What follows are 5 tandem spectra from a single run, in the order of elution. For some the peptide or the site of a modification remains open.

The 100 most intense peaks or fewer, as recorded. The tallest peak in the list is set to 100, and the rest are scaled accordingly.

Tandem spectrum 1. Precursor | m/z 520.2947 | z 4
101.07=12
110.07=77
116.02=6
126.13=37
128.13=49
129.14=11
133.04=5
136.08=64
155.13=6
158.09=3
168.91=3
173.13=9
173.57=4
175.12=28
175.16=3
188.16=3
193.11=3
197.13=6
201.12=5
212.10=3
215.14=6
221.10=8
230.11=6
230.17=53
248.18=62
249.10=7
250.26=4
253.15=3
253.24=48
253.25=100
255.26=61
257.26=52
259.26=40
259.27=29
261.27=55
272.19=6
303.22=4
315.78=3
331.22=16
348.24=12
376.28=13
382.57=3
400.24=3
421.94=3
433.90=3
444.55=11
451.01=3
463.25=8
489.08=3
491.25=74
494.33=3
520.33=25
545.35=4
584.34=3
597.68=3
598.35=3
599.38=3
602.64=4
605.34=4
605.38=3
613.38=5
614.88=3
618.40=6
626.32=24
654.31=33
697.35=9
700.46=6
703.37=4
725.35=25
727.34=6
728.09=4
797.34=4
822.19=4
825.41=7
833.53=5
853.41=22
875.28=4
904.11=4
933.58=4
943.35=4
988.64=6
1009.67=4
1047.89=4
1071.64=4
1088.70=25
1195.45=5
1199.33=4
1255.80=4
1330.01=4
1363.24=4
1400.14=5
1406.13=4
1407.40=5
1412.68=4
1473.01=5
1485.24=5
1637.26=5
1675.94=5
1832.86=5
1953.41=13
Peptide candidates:
* [+229.1629]-TC[+57.0215]YAQHTQIK[+229.1629]TIR [leaning, 80%]
Interpreted peaks:
ion	m/z
immonium Q	101.07
immonium H	110.07
tag reporter	126.13
tag reporter	128.13
tag reporter	129.14
immonium C(cam)	133.04
immonium Y	136.08
y_1-NH3	158.09
y_1	175.12
intact tag	230.17
a_1	303.22
b_1	331.22
a_2	463.25
b_2	491.25
y_6^2+	494.33
y_8^2+	613.38
a_3	626.32
b_3	654.31
a_4	697.35
TQIK[+229.1629] internal	700.46
b_4	725.35
a_5	825.41
b_5	853.41
y_7	1088.70

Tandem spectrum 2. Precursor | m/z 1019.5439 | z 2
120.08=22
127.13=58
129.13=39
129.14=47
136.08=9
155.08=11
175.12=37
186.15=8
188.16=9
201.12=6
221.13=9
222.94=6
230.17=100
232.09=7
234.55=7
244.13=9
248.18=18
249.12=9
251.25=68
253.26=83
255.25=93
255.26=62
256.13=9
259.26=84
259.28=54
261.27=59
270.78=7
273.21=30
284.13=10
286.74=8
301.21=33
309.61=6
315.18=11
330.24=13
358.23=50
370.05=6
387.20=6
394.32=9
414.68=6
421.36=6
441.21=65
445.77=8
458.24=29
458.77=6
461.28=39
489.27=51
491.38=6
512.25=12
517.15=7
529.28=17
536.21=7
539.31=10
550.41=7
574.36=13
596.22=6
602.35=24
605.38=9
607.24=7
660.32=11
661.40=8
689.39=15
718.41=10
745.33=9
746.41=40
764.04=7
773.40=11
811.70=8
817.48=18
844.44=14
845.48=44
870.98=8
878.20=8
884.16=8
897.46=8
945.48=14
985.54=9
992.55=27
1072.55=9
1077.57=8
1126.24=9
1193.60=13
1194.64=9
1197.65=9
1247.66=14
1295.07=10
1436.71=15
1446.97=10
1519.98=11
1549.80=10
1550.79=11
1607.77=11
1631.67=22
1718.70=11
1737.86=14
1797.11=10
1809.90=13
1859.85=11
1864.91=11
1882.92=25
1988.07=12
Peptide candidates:
* [+229.1629]-AGMLSGVFTTAIMAPGER [confident, 99%]
Precursor error: +7.0 ppm; Explained intensity: 50%; Bonds covered: 15 of 17; Protein: Solute carrier family 25 (Mitochondrial carnitine/acylcarnitine transporter), member 20/29 (MGAL_10B029202, A0A8B6DIR2)
Interpreted peaks:
ion	m/z
immonium F	120.08
tag reporter	127.13
tag reporter	129.13
tag reporter	129.14
y_1	175.12
intact tag	230.17
SGV internal	244.13
a_1	273.21
PGE internal	284.13
b_1	301.21
a_2	330.24
b_2	358.23
y_4-NH3	441.21
y_4	458.24
a_3	461.28
b_3	489.27
y_5-NH3	512.25
y_5	529.28
a_4	574.36
b_4	602.35
y_6	660.32
a_5	661.40
b_5	689.39
a_6	718.41
b_6	746.41
y_7	773.40
a_7	817.48
y_8	844.44
b_7	845.48
y_9	945.48
b_8	992.55
y_11	1193.60
b_10	1194.64
b_11-H2O	1247.66
y_14	1436.71
y_15	1549.80
y_15 13C	1550.79
y_17	1737.86

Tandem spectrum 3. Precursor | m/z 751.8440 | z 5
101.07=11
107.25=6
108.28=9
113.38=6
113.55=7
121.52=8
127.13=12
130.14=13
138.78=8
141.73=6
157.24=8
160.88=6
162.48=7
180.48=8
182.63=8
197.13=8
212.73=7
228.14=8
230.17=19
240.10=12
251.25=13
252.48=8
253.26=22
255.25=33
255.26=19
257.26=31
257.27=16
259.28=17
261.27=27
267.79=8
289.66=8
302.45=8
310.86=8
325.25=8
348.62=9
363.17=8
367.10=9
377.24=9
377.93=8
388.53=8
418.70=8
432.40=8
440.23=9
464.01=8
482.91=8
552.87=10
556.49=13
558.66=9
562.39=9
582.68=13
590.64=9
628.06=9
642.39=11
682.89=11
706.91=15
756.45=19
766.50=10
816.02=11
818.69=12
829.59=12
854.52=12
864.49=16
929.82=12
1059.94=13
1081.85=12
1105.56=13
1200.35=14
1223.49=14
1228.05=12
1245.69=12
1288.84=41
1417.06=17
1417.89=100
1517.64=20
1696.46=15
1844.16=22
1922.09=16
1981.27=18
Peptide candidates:
* [+229.1629]-FAVSK[+229.1629]LIAEIQLEQQSVEELVK[+229.1629]QQGPR [fairly confident, 90%]
Precursor error: +6.2 ppm; Explained intensity: 26%; Bonds covered: 7 of 26; Protein: Vitellogenin (MGAL_10B083961, A0A8B6F3S5)
Interpreted peaks:
ion	m/z
immonium Q	101.07
tag reporter	127.13
tag reporter	130.14
intact tag	230.17
b_1	377.24
y_4-NH3	440.23
b_6^2+	552.87
y_9^2+	642.39
y_10^2+	706.91
y_11^2+	756.45
b_8	1288.84
b_9	1417.89

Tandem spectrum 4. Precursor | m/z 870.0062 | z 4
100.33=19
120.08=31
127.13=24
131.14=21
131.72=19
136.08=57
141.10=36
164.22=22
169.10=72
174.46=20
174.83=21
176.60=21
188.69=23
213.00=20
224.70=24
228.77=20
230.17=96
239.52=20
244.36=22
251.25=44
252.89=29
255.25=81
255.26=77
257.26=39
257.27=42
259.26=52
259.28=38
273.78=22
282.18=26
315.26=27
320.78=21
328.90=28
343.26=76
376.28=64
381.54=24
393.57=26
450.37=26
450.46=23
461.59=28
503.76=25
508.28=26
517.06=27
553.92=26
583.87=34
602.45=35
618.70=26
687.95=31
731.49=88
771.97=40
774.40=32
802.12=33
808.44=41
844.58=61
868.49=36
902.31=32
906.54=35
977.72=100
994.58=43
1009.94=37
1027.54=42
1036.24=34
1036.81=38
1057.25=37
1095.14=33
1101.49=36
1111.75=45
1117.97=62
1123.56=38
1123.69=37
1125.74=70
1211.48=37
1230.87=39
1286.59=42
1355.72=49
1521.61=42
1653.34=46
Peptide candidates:
* [+229.1629]-LPGGLK[+229.1629]DQC[+57.0215]TSFINQYAPAILELLK[+229.1629] [fairly confident, 90%]
Precursor error: +6.8 ppm; Explained intensity: 22%; Bonds covered: 6 of 24; Protein: Saposin (MGAL_10B011361, A0A8B6D0W8)
Interpreted peaks:
ion	m/z
immonium F	120.08
tag reporter	127.13
tag reporter	131.14
immonium Y	136.08
intact tag	230.17
a_1	315.26
b_1	343.26
y_1	376.28
y_3	602.45
y_4	731.49
y_5	844.58
y_8	1125.74

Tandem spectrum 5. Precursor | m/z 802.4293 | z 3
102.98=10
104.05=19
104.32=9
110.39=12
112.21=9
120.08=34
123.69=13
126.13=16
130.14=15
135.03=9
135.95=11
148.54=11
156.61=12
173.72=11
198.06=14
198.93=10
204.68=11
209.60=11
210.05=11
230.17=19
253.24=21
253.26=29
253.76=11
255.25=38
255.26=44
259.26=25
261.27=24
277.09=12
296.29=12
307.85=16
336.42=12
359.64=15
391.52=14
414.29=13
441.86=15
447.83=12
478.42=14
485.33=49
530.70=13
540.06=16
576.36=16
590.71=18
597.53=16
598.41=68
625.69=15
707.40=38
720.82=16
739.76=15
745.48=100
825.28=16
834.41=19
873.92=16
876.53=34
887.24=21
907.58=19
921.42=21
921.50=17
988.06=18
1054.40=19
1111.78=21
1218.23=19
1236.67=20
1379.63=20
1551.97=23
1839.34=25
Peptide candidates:
* [+229.1629]-ALALFMM[+15.9949]EFSQAIMAEK[+229.1629] [fairly confident, 90%]
Precursor error: +2.1 ppm; Explained intensity: 34%; Bonds covered: 7 of 16; Protein: Uncharacterized protein (MGAL_10B055462, A0A8B6GZE3)
Interpreted peaks:
ion	m/z
immonium M	104.05
immonium F	120.08
tag reporter	126.13
tag reporter	130.14
intact tag	230.17
b_2	414.29
b_3	485.33
y_3	576.36
b_4	598.41
y_4	707.40
b_5	745.48
b_6	876.53
y_9-NH3	1236.67

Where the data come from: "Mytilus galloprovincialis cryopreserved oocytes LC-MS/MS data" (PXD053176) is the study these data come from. The sample under study is from Mytilus galloprovincialis. Protein cleavage by trypsin. The instrument in this experiment was LTQ Orbitrap Elite.